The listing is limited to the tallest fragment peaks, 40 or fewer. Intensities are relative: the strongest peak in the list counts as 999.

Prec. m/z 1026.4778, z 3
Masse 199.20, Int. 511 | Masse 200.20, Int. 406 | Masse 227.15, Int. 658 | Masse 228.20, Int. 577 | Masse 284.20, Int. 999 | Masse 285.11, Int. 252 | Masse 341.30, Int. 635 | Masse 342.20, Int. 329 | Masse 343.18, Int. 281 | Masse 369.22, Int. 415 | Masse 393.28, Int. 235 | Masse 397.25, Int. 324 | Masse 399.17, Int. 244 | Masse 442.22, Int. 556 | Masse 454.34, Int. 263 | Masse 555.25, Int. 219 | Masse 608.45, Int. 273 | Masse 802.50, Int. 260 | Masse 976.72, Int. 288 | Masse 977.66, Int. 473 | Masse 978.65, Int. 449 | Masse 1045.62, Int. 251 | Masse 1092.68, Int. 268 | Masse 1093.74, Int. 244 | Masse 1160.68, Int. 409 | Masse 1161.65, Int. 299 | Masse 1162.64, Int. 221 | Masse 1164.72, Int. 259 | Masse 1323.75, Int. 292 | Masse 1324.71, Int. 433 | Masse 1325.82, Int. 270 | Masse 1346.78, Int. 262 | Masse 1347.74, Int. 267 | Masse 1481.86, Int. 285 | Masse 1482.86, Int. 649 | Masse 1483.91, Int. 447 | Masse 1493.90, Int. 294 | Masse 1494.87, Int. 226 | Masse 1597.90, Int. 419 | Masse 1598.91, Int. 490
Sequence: no peptide assigned

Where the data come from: The peptides come from proteins digested with trypsin. Spectra were acquired by HCD fragmentation. Fragment masses are of low resolution, good to about 0.5 m/z.